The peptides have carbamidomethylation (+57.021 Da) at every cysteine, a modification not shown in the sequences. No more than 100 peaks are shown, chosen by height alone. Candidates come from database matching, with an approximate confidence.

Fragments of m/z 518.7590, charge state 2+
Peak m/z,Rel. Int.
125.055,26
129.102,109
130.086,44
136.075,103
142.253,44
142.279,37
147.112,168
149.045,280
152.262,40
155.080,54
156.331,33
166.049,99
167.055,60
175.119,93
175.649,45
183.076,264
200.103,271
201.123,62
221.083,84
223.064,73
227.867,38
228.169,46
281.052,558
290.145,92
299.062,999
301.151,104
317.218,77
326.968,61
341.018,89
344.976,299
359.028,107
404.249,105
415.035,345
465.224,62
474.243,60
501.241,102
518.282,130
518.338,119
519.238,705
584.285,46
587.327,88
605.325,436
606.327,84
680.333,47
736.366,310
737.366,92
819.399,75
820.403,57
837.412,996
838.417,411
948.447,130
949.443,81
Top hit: AQTMSNSGIK 0.99
Modifications: none
Protein: Aminoacyl tRNA synthase complex-interacting multifunctional protein 1 (AIMP1, Q12904)
Species: Homo sapiens
Explained peaks:
y1-H2O 129.10
y1-NH3 130.09
y1 147.11
b2-NH3 183.08
b2 200.10
b3 301.15
y3 317.22
y4 404.25
y6 605.33
y6 isotope 606.33
y7 736.37
y7 isotope 737.37
y8-H2O 819.40
y8-H2O isotope 820.40
y8 837.41
y8 isotope 838.42
y9-NH3 948.45
y9-NH3 isotope 949.44

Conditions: The sample was prepared from Homo sapiens. Conditions of this sample: strain: HEK293T; material: cells; genotype: 3x-FLAG empty vector; treatment: anti-FLAG pull-down; extract: anti-FLAG immunoprecipitation. Digestion enzyme: trypsin. The instrument in this experiment was Orbitrap Fusion; ions were fragmented by HCD.